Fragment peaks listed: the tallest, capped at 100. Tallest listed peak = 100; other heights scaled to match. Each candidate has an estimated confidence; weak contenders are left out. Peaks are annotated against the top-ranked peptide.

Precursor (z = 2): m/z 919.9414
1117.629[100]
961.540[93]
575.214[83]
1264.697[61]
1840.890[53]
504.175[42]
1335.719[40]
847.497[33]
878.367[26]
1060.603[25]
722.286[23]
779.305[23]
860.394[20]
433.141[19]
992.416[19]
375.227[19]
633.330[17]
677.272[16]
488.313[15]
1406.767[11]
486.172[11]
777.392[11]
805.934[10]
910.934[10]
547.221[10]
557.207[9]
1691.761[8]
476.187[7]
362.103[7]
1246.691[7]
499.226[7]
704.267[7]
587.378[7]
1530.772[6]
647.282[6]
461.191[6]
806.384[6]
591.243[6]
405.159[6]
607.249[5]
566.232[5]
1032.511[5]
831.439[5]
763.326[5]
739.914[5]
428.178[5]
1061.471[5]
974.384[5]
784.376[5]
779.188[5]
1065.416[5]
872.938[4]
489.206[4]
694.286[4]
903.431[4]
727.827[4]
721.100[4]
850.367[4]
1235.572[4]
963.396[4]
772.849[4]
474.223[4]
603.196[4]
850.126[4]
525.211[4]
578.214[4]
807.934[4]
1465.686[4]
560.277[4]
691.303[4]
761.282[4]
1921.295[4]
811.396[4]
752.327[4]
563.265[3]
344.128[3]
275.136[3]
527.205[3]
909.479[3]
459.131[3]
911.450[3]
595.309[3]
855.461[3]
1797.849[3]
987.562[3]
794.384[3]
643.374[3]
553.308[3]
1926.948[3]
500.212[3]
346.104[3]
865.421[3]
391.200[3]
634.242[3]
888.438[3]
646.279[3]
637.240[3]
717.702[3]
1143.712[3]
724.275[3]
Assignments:
m/z 375.227: y3 +VEK
m/z 488.313: y4 +I
m/z 587.378: y5 +V
m/z 847.497: y7 +PY
m/z 961.540: y8 +N
m/z 1060.603: y9 +V
m/z 1117.629: y10 +G
m/z 1264.697: y11 +F
m/z 1335.719: y12 +A
m/z 1406.767: y13 +A
m/z 362.103: b3 +DDM
m/z 433.141: b4 +A
m/z 504.175: b5 +A
m/z 575.214: b6 +A
m/z 722.286: b7 +F
m/z 779.305: b8 +G
m/z 878.367: b9 +V
m/z 992.416: b10 +N
m/z 1246.691: y11-H2O
m/z 486.172: b5-H2O
m/z 557.207: b6-H2O
m/z 704.267: b7-H2O
m/z 761.282: b8-H2O
m/z 547.221: a6
m/z 694.286: a7
m/z 911.450: p-NH3++
Best candidate: DDMAAAFGVNPYVIVEK
Confidence: 90%
Other contenders: none in contention
Modifications: none
Precursor error: -12.9 ppm
Cleavages seen: 11 of 16
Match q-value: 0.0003
Residues whose order the peaks leave open: D1-M3, P11-Y12, V15-K17

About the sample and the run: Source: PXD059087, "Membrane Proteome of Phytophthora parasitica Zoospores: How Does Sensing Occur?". The sample material stems from Phytophthora nicotianae. Recorded for this sample: material: zoospore cell body membrane fraction; time: zoospore stage; medium: V8 liquid medium, then 2% water agar for 7 days, zoospores released in water; extract: membrane-enriched (Mem-PER), SDS-PAGE gel band in-gel tryptic digest. For digestion, trypsin was used. The instrument in this experiment was timsTOF Pro.